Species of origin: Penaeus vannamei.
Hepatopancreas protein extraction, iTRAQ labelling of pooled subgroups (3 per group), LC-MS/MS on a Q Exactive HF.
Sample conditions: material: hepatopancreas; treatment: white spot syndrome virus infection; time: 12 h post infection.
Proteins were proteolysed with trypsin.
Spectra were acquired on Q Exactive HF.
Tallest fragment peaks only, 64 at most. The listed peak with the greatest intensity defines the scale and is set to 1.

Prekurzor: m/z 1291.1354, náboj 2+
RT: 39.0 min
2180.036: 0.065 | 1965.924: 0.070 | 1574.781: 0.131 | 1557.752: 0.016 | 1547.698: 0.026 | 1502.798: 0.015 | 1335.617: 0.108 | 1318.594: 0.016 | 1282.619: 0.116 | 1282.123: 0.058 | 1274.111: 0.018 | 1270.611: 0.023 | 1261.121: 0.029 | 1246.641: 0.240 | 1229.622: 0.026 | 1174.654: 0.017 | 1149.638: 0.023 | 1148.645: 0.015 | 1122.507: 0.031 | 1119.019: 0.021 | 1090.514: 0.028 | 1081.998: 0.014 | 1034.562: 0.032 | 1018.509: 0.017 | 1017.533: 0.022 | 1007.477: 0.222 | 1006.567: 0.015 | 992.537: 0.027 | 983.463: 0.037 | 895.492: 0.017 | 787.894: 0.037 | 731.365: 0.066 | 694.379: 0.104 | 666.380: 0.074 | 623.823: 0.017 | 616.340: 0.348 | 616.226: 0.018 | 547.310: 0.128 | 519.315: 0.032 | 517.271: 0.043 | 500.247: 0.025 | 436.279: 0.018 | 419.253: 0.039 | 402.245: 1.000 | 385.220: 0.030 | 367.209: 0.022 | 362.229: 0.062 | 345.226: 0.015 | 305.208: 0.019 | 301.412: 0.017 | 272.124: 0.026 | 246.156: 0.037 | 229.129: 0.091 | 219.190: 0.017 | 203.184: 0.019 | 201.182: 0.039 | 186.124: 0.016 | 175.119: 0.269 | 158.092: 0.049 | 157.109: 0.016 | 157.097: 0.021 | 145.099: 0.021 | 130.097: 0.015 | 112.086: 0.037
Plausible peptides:
- (itraq8)-GGQFPSRPDNVDFEDVDGVAR | almost certain
Molecular formula: C104[13C]7H169N32[15N]O38
Calculated mass: 2580.2511 Da
Bonds covered: 15 of 20
Termini: one end was not made by the enzyme
Explained peaks: 175.119 y_1 | 246.156 y_2 | 345.226 y_3 | 402.245 y_4 | 517.271 y_5 | 616.340 y_6 | 731.365 y_7 | 1007.477 y_9 | 1122.507 y_10 | 1335.617 y_12 | 1547.698 y_14 | 1081.998 y_19(2+) | 362.229 b_1 | 419.253 b_2 | 547.310 b_3 | 694.379 b_4 | 1034.562 b_7 | 1246.641 b_9 | 1574.781 b_12 | 787.894 b_12(2+) | 1965.924 b_15 | 983.463 b_15(2+) | 2180.036 b_17 | 1090.514 b_17(2+) | 1119.019 b_18(2+) | 157.109 y_1-H2O | 158.092 y_1-NH3 | 229.129 y_2-NH3 | 385.220 y_4-NH3 | 500.247 y_5-NH3 | 1318.594 y_12-NH3 | 1017.533 b_7-NH3 | 1229.622 b_9-NH3 | 1557.752 b_12-NH3 | 519.315 a_3 | 1006.567 a_7 | 1282.123 prec-H2O(2+) | 1282.619 prec-NH3(2+) | 157.097 internal-GV | 272.124 internal-VDG | 112.086 immonium R-NH3